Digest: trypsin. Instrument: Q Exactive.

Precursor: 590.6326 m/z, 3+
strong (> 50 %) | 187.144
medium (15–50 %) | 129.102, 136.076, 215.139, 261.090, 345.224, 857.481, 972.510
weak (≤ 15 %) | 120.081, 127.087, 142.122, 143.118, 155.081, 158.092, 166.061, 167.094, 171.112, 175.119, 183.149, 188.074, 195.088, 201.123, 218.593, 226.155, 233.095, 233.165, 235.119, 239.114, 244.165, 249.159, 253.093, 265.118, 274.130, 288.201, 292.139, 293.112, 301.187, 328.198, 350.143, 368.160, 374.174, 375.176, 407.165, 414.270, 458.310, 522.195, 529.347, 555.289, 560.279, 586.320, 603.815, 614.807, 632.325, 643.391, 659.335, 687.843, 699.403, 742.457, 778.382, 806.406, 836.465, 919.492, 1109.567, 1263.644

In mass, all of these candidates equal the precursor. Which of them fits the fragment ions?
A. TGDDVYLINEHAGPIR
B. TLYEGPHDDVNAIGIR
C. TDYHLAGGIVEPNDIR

Result: B, TLYEGPHDDVNAIGIR.

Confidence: 0.99
Peak assignments:
- y_1, 175.12
- y_2, 288.20
- y_3, 345.22
- y_4, 458.31
- y_5, 529.35
- y_6, 643.39
- y_7, 742.46
- y_8, 857.48
- y_9, 972.51
- y_10, 1109.57
- y_10 2+, 555.29
- y_11 2+, 603.82
- y_12, 1263.64
- y_12 2+, 632.33
- y_14 2+, 778.38
- b_2, 215.14
- y_1-NH3, 158.09
- y_3-NH3, 328.20
- y_13-H2O 2+, 687.84
- a_2, 187.14
- internal GP-CO, 127.09
- internal IG-CO, 143.12
- internal GP, 155.08
- internal IG, 171.11
- internal PH, 235.12
- internal HD, 253.09
- internal YE-CO, 265.12
- internal GPH, 292.14
- internal YE, 293.11
- internal PHD, 350.14
- internal GPHD, 407.17
- immonium Y, 136.08